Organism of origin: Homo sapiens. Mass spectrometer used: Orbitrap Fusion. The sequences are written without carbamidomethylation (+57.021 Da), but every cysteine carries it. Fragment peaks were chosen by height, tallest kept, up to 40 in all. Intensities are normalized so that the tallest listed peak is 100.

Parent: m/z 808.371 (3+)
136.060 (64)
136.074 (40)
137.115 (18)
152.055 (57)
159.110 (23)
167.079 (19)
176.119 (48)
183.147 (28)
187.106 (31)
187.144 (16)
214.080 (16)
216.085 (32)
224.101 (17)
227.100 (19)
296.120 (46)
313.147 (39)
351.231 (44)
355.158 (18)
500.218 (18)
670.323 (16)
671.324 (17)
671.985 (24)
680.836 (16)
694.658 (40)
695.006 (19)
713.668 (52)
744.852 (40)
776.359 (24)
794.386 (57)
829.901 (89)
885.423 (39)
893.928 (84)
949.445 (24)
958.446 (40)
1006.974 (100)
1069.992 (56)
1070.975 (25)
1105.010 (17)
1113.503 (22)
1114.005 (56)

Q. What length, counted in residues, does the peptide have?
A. Its length is 21 residues.

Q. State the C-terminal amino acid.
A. It is arginine (R).

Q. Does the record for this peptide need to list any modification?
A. Yes, record phosphorylation on S4, a heavy SILAC label on R20 and a heavy SILAC label on R21.

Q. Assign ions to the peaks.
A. y2+ +R(+10)R(+10) 351.231 | y2++ 176.119 | y12++ 744.852 | y13++ +V 794.386 | y14++ +A 829.901 | y15++ +Q 893.928 | y16++ +E 958.446 | y17++ +P 1006.974 | b2+ +VS 187.106 | y11-H2O++ 671.324 | y15-NH3++ 885.423 | y16-H2O++ 949.445 | y19-H3PO4++ 1069.992 | y20-H3PO4++ 1113.503 | b4-H3PO4+ 313.147 | b20-H3PO4++ 1070.975 | a2+ 159.110 | PE internal 227.100 | PEQ internal 355.158 | immonium Y 136.074 | y20-H3PO4++ M+1 1114.005

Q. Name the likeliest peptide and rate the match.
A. VSGS(ph)PEQAVEENLSSYSLDR(+10)R(+10)
Estimated probability: 98%
Also possible: none in contention